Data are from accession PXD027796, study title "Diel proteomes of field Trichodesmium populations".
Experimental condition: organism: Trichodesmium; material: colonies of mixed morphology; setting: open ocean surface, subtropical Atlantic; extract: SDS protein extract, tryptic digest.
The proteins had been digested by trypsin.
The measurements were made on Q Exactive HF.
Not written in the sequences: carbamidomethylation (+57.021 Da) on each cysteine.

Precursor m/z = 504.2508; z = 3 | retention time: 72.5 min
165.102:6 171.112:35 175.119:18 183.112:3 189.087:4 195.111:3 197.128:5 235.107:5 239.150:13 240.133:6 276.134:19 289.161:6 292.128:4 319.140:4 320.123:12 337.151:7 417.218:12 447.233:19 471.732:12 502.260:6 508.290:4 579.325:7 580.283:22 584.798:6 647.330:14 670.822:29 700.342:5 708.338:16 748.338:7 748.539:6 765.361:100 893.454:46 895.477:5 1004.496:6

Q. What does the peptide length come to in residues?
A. 13 residues long.

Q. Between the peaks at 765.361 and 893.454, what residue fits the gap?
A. The separation is 128.093, consistent with lysine (K) at residue mass 128.095.

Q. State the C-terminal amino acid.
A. Residue: arginine (R).

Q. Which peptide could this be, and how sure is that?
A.
* GLGDFQKGQYQNR - secure, 99%

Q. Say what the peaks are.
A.
m/z 765.361: y6
m/z 893.454: y7
m/z 171.112: b2
m/z 670.822: y11++
m/z 580.283: y4
m/z 276.134: internal-FQ
m/z 447.233: y7++
m/z 175.119: y1
m/z 708.338: y5
m/z 320.123: internal-GDF
m/z 417.218: y3
m/z 748.338: y6-NH3
m/z 584.798: y9++
m/z 289.161: y2
m/z 1004.496: y8-NH3
m/z 292.128: internal-QY